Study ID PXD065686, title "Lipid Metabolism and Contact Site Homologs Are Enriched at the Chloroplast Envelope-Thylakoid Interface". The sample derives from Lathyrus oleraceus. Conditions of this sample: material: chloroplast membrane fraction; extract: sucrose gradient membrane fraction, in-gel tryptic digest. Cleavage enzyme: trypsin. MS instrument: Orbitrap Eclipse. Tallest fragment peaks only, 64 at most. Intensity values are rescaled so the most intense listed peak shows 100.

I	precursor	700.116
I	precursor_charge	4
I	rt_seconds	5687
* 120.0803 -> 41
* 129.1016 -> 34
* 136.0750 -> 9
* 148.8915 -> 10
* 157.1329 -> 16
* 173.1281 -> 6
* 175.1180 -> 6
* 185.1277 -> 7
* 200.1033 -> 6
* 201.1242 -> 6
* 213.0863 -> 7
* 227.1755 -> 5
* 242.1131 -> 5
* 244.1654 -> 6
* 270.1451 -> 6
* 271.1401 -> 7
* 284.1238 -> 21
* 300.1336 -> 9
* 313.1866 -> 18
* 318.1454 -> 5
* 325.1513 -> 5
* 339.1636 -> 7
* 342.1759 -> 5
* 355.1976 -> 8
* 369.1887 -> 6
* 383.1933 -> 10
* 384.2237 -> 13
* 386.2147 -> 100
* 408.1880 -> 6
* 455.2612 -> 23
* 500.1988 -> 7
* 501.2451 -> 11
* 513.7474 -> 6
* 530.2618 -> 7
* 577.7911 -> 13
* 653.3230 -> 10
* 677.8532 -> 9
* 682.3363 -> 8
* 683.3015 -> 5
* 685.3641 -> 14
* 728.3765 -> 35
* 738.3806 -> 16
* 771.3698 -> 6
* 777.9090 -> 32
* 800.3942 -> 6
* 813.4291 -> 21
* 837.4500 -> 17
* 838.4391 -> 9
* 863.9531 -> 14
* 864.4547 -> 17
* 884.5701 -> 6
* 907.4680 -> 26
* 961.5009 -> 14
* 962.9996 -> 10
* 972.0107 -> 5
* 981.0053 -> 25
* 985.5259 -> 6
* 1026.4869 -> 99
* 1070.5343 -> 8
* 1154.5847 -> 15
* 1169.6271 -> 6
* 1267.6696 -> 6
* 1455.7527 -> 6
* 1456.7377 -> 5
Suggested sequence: ALQAAPDAVFSTAVTSLKPEDALDPNR - 0.99
Modifications: none | Matched intensity: 77% | Bonds covered: 20 of 26 | Protein match: 3-deoxy-manno-octulosonate cytidylyltransferase (KIW84_056404, A0A9D5AMJ8)
Marked peaks:
m/z 175.12: y1+
m/z 386.21: y3+
m/z 501.25: y4+
m/z 685.36: y6+
m/z 800.39: y7+
m/z 1026.49: y9+
m/z 513.75: y9++
m/z 1154.58: y10+
m/z 577.79: y10++
m/z 1267.67: y11+
m/z 677.85: y12++
m/z 1455.75: y13+
m/z 728.38: y13++
m/z 777.91: y14++
m/z 813.43: y15++
m/z 863.95: y16++
m/z 907.47: y17++
m/z 981.01: y18++
m/z 185.13: b2+
m/z 313.19: b3+
m/z 384.22: b4+
m/z 455.26: b5+
m/z 738.38: b8+
m/z 837.45: b9+
m/z 369.19: y3-NH3+
m/z 972.01: y18-H2O++
m/z 157.13: a2+
m/z 173.13: VT-CO internal
m/z 200.10: QA internal
m/z 201.12: VT internal
m/z 213.09: PD internal
m/z 271.14: QAA internal
m/z 284.12: APD internal
m/z 355.20: KPE internal
m/z 383.19: PDAV internal
m/z 530.26: PDAVF internal
m/z 120.08: F immonium
m/z 864.45: y16++ 13C